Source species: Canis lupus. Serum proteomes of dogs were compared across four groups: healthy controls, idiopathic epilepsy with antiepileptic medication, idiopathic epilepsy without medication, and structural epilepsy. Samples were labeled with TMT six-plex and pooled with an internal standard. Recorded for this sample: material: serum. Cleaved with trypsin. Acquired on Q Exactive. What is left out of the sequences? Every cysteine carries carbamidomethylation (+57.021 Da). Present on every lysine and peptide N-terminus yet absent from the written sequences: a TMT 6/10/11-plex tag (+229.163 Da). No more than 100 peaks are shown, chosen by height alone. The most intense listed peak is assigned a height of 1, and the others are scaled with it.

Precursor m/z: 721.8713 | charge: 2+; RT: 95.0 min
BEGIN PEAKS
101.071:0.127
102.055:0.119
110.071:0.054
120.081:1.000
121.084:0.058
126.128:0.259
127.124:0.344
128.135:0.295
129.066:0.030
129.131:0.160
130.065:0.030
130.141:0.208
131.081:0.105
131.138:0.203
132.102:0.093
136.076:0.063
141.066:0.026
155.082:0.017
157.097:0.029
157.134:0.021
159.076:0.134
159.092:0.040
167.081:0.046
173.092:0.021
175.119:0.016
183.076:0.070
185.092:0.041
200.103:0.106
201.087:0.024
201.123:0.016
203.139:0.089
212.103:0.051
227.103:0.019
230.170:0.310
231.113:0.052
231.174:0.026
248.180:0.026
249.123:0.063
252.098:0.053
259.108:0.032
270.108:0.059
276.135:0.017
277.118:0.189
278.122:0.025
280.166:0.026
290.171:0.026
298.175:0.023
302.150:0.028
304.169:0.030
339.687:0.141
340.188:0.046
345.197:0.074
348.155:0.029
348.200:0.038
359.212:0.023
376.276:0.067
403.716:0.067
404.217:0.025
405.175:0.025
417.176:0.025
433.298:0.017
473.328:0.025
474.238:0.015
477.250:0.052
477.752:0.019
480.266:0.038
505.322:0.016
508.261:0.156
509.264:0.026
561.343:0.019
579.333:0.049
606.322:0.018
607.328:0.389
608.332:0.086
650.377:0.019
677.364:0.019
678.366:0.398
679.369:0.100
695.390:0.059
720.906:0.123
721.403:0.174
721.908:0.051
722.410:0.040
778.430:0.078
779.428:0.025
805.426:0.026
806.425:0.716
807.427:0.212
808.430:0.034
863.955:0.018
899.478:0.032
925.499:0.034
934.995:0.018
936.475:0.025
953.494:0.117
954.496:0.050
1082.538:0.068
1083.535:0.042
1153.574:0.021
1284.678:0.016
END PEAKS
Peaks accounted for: 132.102 [y1 +L], 203.139 [y2 +A], 290.171 [y3 +S], 345.197 [b1 +D], 508.261 [b2 +Y], 607.328 [b3 +V], 678.366 [b4 +A], 806.425 [b5 +Q], 953.494 [b6 +F], 1082.538 [b7 +E], 1153.574 [b8 +A], 936.475 [b6-NH3], 480.266 [a2], 579.333 [a3], 778.430 [a5], 925.499 [a6], 131.081 [AS-CO internal], 141.066 [AS-H2O internal], 159.076 [AS internal], 173.092 [EA-CO internal], 183.076 [EA-H2O internal], 200.103 [AQ internal], 201.087 [EA internal], 249.123 [FE-CO internal], 259.108 [FE-H2O internal], 276.135 [QF internal], 277.118 [FE internal], 348.155 [FEA internal], 405.175 [QFE internal], 101.071 [Imm-Q], 102.055 [Imm-E], 120.081 [Imm-F], 136.076 [Imm-Y], 230.170 [tag ion], 126.128 [tag reporter], 127.124 [tag reporter], 128.135 [tag reporter], 129.131 [tag reporter], 130.141 [tag reporter], 131.138 [tag reporter], 121.084 [Imm-F isotope], 231.174 [tag ion isotope], 278.122 [FE internal isotope], 509.264 [b2 isotope], 608.332 [b3 isotope], 679.369 [b4 isotope], 779.428 [a5 isotope], 807.427 [b5 isotope], 808.430 [b5 2nd isotope], 954.496 [b6 isotope], 1083.535 [b7 isotope]
Candidates:
* DYVAQFEASAL - high
Modifications: only the fixed ones; Explained intensity: 78%; Bond coverage: 10 of 10; Order not shown by the fragments: none